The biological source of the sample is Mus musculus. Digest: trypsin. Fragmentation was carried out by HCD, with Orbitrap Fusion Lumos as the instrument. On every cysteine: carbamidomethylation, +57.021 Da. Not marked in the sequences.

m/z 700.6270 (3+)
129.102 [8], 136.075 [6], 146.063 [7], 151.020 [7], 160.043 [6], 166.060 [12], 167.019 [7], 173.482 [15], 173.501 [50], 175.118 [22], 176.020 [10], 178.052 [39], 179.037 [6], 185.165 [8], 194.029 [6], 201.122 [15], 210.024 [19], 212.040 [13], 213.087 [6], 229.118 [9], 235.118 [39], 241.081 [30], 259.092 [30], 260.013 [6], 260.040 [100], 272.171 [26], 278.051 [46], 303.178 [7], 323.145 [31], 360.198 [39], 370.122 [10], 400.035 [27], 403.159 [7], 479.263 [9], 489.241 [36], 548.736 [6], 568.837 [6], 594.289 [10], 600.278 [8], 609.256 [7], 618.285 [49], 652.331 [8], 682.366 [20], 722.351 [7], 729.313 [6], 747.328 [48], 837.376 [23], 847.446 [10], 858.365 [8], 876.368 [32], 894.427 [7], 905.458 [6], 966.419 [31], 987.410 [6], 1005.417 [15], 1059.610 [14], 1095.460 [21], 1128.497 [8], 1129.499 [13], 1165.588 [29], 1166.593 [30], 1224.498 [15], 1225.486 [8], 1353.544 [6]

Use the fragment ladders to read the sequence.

The 3+ precursor at m/z 700.6270 corresponds to a neutral mass of 2098.859 Da.

y series (read from the C-terminus; start 19.018, water plus a proton):
y1 175.118: +156.100 = R
y2 303.178: +128.060 = Q
y3 360.198: +57.020 = G
y4 489.241: +129.043 = E
y5 618.285: +129.044 = E
y6 747.328: +129.043 = E
y7 876.368: +129.040 = E
y8 1005.417: +129.049 = E
What remains between the final y ion and the whole peptide (MH+)? 1094.45 = a stretch of undetermined residues

b ladder, starting at 1.007 for a proton, read from the N-terminus:
b2 229.118: +228.111 = a mass that would fit D + L/I, or E + V, or M + P
b4 479.263: +250.145 = a mass that would fit H + L/I
b5 594.289: +115.026 = D
b6 722.351: +128.062 = Q
b7 837.376: +115.025 = D
b8 966.419: +129.043 = E
b9 1095.460: +129.041 = E
b10 1224.498: +129.038 = E
b11 1353.544: +129.046 = E

Sequence with mass gaps: {228.111}{250.145}DQDEEEEEEEGQR.

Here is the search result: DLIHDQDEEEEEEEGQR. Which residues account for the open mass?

228.111: DL, 228.111 by calculation
250.145: IH, 250.143 by calculation
The peptide's calculated mass is 2098.856 Da.

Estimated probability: 99%
Marked peaks:
175.118,y1
201.122,a2
229.118,b2
303.178,y2
360.198,y3
479.263,b4
489.241,y4
594.289,b5
600.278,y5-H2O
618.285,y5
722.351,b6
729.313,y6-H2O
747.328,y6
837.376,b7
858.365,y7-H2O
876.368,y7
966.419,b8
987.410,y8-H2O
1005.417,y8
1095.460,b9
1224.498,b10
1353.544,b11